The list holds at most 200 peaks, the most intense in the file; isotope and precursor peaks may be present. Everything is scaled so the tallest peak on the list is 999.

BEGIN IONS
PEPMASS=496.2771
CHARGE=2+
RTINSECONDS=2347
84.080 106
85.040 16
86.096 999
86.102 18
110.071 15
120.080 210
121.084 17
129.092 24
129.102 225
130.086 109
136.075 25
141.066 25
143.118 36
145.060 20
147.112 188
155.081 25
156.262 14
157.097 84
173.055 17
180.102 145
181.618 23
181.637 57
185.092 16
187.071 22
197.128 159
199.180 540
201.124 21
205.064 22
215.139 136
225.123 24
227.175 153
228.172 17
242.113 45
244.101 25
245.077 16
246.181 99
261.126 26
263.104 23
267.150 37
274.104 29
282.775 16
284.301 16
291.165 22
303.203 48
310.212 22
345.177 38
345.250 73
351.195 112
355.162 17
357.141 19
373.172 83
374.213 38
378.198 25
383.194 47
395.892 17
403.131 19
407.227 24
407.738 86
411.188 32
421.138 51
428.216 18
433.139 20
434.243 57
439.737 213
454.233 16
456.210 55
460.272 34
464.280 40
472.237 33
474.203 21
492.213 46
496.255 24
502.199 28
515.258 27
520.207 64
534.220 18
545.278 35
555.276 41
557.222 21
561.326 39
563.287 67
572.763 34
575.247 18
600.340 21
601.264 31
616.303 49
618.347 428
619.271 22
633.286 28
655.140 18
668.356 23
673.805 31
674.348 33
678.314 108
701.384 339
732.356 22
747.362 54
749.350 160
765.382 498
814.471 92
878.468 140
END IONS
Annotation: 84.08 imm K-NH3, 86.10 imm L/I, 129.10 y1-H2O, 130.09 y1-NH3, 147.11 y1, 199.18 a2, 205.06 internal M(ox)G, 227.18 b2, 228.17 y2-H2O, 246.18 y2, 261.13 internal LM(ox), 274.10 internal GTD, 310.21 b3-CH4SO, 345.25 y3, 351.20 y7-CH4SO++, 373.17 internal GTDV, 374.21 b3, 383.19 y7++, 407.74 y8-CH4SO++, 421.14 internal M(ox)GTD, 439.74 y8++, 460.27 y4, 464.28 parent-CH4SO++, 561.33 y5, 600.34 y6-H2O, 618.35 y6, 701.38 y7-CH4SO, 765.38 y7, 814.47 y8-CH4SO, 878.47 y8
Sequence: ILM(ox)GTDVVK (prob. 99%)
Modifications: oxidation on M3; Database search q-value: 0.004; Neutral mass: 990.540 Da

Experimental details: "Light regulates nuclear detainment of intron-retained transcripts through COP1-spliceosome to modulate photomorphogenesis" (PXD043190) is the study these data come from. Organism(s): Arabidopsis thaliana. The study asks how light and the E3 ligase COP1 control intron retention and nuclear detainment of intron-retained transcripts through the spliceosome during Arabidopsis seedling photomorphogenesis. For this proteomics part, tagged dominant cop1-6 suppressor proteins (DCS1–DCS6) were immunoprecipitated from overexpression lines, and co-purified proteins were identified to define the DCS interactomes and their links to the spliceosome. The sample: genotype: DCS3 overexpression (HA tag); treatment: immunoprecipitation bait DCS3 (HA tag). The proteins were cleaved with trypsin. Precursors were fragmented using HCD; instrument: Orbitrap Fusion.